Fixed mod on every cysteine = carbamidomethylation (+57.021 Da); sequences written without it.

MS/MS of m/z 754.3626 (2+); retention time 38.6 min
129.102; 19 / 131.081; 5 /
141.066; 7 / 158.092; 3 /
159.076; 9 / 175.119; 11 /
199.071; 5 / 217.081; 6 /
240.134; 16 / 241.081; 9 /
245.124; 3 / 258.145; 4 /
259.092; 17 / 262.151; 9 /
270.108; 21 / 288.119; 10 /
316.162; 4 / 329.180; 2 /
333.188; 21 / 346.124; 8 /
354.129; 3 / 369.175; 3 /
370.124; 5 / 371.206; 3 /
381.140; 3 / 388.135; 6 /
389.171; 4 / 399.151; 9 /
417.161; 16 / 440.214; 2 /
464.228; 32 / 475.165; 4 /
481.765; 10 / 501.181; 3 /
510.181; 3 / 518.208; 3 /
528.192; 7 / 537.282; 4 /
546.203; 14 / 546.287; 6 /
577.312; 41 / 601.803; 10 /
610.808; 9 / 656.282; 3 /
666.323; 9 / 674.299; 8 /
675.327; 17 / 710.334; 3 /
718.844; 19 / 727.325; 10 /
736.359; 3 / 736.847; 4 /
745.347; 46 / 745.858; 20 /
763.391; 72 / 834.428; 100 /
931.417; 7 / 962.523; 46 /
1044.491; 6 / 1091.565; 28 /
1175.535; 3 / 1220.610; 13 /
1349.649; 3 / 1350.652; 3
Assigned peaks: 175.119 (y1), 262.151 (y2), 333.188 (y3), 464.228 (y4), 577.312 (y5), 763.391 (y6), 834.428 (y7), 962.523 (y8), 481.765 (y8++), 1091.565 (y9), 546.287 (y9++), 1220.610 (y10), 610.808 (y10++), 1349.649 (y11), 675.327 (y11++), 718.844 (y12++), 159.076 (b2), 288.119 (b3), 417.161 (b4), 546.203 (b5), 674.299 (b6), 931.417 (b8), 1044.491 (b9), 1175.535 (b10), 158.092 (y1-NH3), 245.124 (y2-NH3), 316.162 (y3-NH3), 537.282 (y9-H2O++), 601.803 (y10-H2O++), 666.323 (y11-H2O++), 710.334 (y12-NH3++), 141.066 (b2-H2O), 270.108 (b3-H2O), 399.151 (b4-H2O), 528.192 (b5-H2O), 656.282 (b6-H2O), 727.325 (b7-H2O), 131.081 (a2), 518.208 (a5), 199.071 (SE-H2O internal), 217.081 (SE internal), 240.134 (EK-H2O internal), 241.081 (EE-H2O internal), 258.145 (EK internal), 259.092 (EE internal), 329.180 (EKA internal), 346.124 (SEE internal), 370.124 (EEE-H2O internal), 371.206 (AWL internal), 388.135 (EEE internal), 475.165 (SEEE internal), 1350.652 (y11 13C)
First choice: ASEEEKAWLMASR
Conf.: 99%
Modified residues: none
Precursor mass error: -2.0 ppm
Protein match: Protein Z-dependent protease inhibitor (SERPINA10, Q9UK55)
Position in protein: 60-72
Protein's organism: Homo sapiens
Observed mass: 1506.711 Da

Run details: The specimen is from Homo sapiens. Digested with trypsin. Which fragmentation method? HCD.